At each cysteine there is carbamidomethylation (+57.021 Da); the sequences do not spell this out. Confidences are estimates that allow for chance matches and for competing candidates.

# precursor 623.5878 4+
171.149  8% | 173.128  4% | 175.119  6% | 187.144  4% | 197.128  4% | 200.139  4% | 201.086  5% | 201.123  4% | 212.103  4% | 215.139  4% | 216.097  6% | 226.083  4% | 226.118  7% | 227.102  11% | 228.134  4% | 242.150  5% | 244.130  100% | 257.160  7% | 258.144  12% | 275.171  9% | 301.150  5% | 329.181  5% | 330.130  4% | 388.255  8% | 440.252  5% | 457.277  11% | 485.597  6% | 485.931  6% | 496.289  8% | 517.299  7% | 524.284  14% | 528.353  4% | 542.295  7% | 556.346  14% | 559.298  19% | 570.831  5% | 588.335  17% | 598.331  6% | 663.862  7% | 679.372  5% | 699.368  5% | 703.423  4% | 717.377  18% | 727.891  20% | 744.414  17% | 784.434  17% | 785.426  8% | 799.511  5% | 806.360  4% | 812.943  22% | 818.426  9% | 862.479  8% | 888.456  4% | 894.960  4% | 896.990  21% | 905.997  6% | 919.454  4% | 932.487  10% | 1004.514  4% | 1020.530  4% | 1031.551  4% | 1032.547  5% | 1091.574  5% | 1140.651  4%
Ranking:
  KTNLVFTTTRPLDWTEAEIQK, 0.99
Mods: none; Chemical formula: C112H179N29O35; Theoretical neutral mass: 2490.3118 Da; Order not shown by the fragments: K1-L4, T7-D13, Q20-K21
Explained peaks: [(275.171, "y2"), (388.255, "y3"), (517.299, "y4"), (588.335, "y5"), (717.377, "y6"), (818.426, "y7"), (1004.514, "y8"), (894.960, "y15++"), (457.277, "b4"), (556.346, "b5"), (744.414, "b13++"), (257.160, "y2-H2O"), (258.144, "y2-NH3"), (699.368, "y6-H2O"), (440.252, "b4-NH3"), (528.353, "a5"), (329.181, "int(TNL)"), (330.130, "int(EAE)")]

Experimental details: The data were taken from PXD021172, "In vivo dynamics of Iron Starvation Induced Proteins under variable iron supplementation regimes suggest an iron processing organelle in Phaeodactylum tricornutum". Sample organism: Phaeodactylum tricornutum. The study follows the in vivo localisation of fluorescently tagged iron starvation induced proteins in the diatom Phaeodactylum tricornutum under different iron sources and iron status. A global proteomic analysis compared iron-deficient cells with iron-deficient cells exposed to the siderophore-analogue gallium-desferrichrome (Ga(III)-DFCH) to identify cellular responses to siderophores. Experimental condition: material: cells. Proteolytic enzyme: trypsin. Instrument used: Q Exactive Plus.